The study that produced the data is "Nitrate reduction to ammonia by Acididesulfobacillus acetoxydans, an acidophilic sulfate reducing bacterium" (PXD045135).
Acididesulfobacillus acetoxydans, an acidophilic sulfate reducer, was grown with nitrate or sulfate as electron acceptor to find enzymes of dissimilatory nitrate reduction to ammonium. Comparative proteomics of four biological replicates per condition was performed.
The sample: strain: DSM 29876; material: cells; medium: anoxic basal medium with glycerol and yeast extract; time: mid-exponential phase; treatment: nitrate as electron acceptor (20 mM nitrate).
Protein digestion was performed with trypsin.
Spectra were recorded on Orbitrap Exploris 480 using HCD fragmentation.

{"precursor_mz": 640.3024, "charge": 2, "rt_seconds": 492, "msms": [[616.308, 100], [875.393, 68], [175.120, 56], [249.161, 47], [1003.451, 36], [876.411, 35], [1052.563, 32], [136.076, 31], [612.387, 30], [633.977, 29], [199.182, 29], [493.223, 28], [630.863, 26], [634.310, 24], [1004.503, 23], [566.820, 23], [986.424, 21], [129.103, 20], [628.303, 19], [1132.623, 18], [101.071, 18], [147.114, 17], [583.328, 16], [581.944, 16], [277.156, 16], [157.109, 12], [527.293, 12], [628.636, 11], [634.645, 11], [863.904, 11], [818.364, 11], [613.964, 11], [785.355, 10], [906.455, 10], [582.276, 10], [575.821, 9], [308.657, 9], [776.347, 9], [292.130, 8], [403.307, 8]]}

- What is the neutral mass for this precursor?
  That works out to 1278.590 Da: (m/z − 1.00728) × 2.

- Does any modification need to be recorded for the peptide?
  Negative.

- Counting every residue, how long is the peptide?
  Length: 11 residues.

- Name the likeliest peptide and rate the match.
  LYQGSDPSQER (almost certain)

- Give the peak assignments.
  y1 +R (175.120), y5 (616.308), y5 2+ (308.657), y7 +SD (818.364), y8 +G (875.393), y9 +Q (1003.451), b2 +LY (277.156), y1-H2O (157.109), y9-NH3 (986.424), y9-H2O 2+ (493.223), a2 (249.161), YQ internal (292.130), imm Q (101.071), imm Y (136.076)

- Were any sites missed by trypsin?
  It has none.

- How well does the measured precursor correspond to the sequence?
  +4.8 ppm, based on a calculated m/z of 640.2993.

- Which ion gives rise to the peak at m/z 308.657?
  The peak at m/z 308.657 is the ion y5 2+, which here means the last 5 residues (PSQER), charge 2+.